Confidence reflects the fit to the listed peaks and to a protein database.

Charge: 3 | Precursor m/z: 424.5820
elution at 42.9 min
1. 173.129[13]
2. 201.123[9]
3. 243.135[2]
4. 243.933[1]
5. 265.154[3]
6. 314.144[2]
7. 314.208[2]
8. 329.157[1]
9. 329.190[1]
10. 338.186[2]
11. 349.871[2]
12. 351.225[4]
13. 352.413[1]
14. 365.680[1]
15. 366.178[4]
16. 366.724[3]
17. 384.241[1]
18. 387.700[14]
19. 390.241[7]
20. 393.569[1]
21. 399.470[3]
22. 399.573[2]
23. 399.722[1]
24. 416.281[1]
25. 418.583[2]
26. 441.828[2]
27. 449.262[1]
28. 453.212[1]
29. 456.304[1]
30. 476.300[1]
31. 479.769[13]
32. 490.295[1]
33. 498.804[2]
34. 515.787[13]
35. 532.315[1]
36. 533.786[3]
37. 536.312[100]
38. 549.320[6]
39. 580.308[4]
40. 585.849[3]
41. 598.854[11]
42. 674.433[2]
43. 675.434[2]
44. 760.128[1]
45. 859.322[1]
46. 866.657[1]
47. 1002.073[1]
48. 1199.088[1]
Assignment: TVLPEKRTATVG [99%]
Elemental formula: C55H98N16O18 | Monoisotopic mass: 1270.7245 Da | Precursor error: -0.3 ppm | Backbone bonds with an ion: 6 of 11 | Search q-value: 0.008 | Organism: Homo sapiens | Residues the ladder does not order: P4-E5, K6-T10
Ion assignments: 173.129 = a_2 | 201.123 = b_2 | 314.208 = b_3 | 366.724 = y_7^2 | 418.583 = precursor-H2O^3 | 479.769 = y_9^2 | 536.312 = y_10^2 | 549.320 = b_10^2 | 585.849 = y_11^2 | 598.854 = b_11^2

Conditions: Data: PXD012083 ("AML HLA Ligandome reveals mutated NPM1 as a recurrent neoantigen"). Sample: Homo sapiens. No protease step here; the peptides were measured undigested. The technique used to fragment the peptides was CID.